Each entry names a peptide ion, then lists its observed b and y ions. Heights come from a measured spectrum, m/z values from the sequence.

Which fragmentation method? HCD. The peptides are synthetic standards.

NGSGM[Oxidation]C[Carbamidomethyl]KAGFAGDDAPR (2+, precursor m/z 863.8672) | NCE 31
  172.072 | 7 = b2
  175.119 | 12 = y1
  259.104 | 5 = b3
  272.172 | 22 = y2
  316.125 | 6 = b4
  343.209 | 97 = y3
  458.236 | 50 = y4
  463.161 | 6 = b5
  552.775 | 3 = y11++
  573.263 | 5 = y5
  623.191 | 4 = b6
  630.284 | 30 = y6
  632.791 | 9 = y12++
  701.321 | 32 = y7
  706.308 | 8 = y13++
  734.819 | 16 = y14++
  751.286 | 9 = b7
  778.335 | 21 = y15++
  806.846 | 20 = y16++
  822.323 | 15 = b8
  848.390 | 18 = y8
  905.411 | 87 = y9
  976.448 | 100 = y10
  1026.413 | 6 = b10
  1097.450 | 3 = b11
  1104.543 | 25 = y11
  1264.574 | 26 = y12
  1269.499 | 7 = b13
  1384.526 | 9 = b14
  1455.563 | 3 = b15
  1468.631 | 3 = y14

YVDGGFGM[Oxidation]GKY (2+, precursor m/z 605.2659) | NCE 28
  182.081 | 9 = y1
  263.139 | 70 = b2
  310.176 | 4 = y2
  359.665 | 1 = y6++
  367.198 | 10 = y3
  378.166 | 18 = b3
  388.176 | 1 = y7++
  416.687 | 1 = y8++
  435.187 | 2 = b4
  474.200 | 2 = y9++
  492.209 | 1 = b5
  514.233 | 4 = y4
  514.729 | 2 = b10++
  523.734 | 3 = y10++
  571.254 | 14 = y5
  639.277 | 1 = b6
  696.299 | 1 = b7
  718.323 | 6 = y6
  775.344 | 8 = y7
  832.366 | 23 = y8
  843.334 | 1 = b8
  900.356 | 1 = b9
  947.393 | 100 = y9
  1028.451 | 2 = b10
  1046.461 | 10 = y10

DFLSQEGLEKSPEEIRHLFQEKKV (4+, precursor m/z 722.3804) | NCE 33
  118.086 | 28 = y1
  246.181 | 51 = y2
  263.103 | 100 = b2
  374.276 | 23 = y3
  463.219 | 11 = b4
  623.351 | 13 = y15+++
  649.391 | 19 = y10++
  723.067 | 24 = y18+++
  766.081 | 15 = y19+++
  808.768 | 11 = y20+++
  826.960 | 21 = y13++
  837.778 | 77 = y21+++
  870.476 | 32 = y14++
  875.473 | 60 = y22+++
  934.523 | 29 = y15++
  999.044 | 16 = y16++
  1084.097 | 17 = y18++
  1148.618 | 14 = y19++

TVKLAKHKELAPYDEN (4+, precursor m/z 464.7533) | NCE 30
  133.061 | 91 = y1
  201.123 | 19 = b2
  262.103 | 2 = y2
  329.218 | 3 = b3
  383.577 | 2 = b10+++
  407.256 | 33 = b11+++
  439.606 | 100 = b12+++
  442.302 | 9 = b4
  453.798 | 3 = b8++
  493.961 | 18 = b13+++
  513.340 | 7 = b5
  518.319 | 2 = b9++
  532.303 | 67 = b14+++
  574.861 | 8 = b10++
  575.317 | 12 = b15+++
  610.380 | 92 = b11++
  637.246 | 4 = y5
  641.434 | 1 = b6
  658.906 | 14 = b12++
  740.438 | 17 = b13++
  797.951 | 40 = b14++
  1148.715 | 2 = b10
  1219.752 | 4 = b11

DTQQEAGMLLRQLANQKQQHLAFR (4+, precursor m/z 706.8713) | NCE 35
  175.119 | 67 = y1
  217.082 | 55 = b2
  322.187 | 33 = y2
  345.140 | 19 = b3
  393.224 | 47 = y3
  450.246 | 14 = y7++
  473.199 | 13 = b4
  506.309 | 41 = y4
  514.293 | 24 = y8++
  578.323 | 7 = y9++
  579.992 | 9 = y14+++
  602.242 | 9 = b5
  617.687 | 12 = y15+++
  635.344 | 21 = y10++
  643.367 | 57 = y5
  655.382 | 22 = y16+++
  670.863 | 17 = y11++
  699.062 | 11 = y17+++
  718.069 | 87 = y18+++
  727.405 | 12 = y12++
  741.748 | 100 = y19+++
  771.426 | 64 = y6
  784.762 | 75 = y20+++
  791.434 | 14 = y13++
  827.448 | 41 = y21+++
  869.485 | 7 = y14++
  899.485 | 70 = y7
  926.027 | 9 = y15++
  982.569 | 14 = y16++
  1027.580 | 19 = y8
  1048.089 | 4 = y17++
  1076.600 | 16 = y18++
  1112.118 | 18 = y19++
  1176.640 | 12 = y20++

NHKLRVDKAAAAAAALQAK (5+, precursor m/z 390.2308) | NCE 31
  147.113 | 100 = y1
  218.150 | 47 = y2
  230.150 | 11 = y4++
  247.148 | 3 = b4++
  252.109 | 38 = b2
  346.208 | 33 = y3
  380.204 | 5 = b3
  402.235 | 8 = b11+++
  425.914 | 13 = b12+++
  432.246 | 5 = b7++
  449.593 | 14 = b13+++
  459.293 | 52 = y4
  473.272 | 5 = b14+++
  496.293 | 5 = b8++
  523.314 | 11 = y16+++
  530.330 | 23 = y5
  531.812 | 15 = b9++
  567.331 | 31 = b10++
  601.367 | 5 = y6
  602.849 | 31 = b11++
  638.368 | 39 = b12++
  673.886 | 32 = b13++
  709.405 | 16 = b14++
  863.485 | 7 = b7
  1062.617 | 4 = b9

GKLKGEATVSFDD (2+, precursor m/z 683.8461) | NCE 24
  134.045 | 8 = y1
  186.124 | 10 = b2
  249.072 | 41 = y2
  396.140 | 19 = y3
  427.303 | 6 = b4
  442.764 | 11 = b9++
  483.172 | 28 = y4
  486.280 | 16 = b10++
  559.814 | 19 = b11++
  613.367 | 5 = b6
  617.327 | 100 = b12++
  785.452 | 12 = b8
  884.520 | 54 = b9
  971.552 | 32 = b10
  1118.620 | 8 = b11
  1181.568 | 6 = y11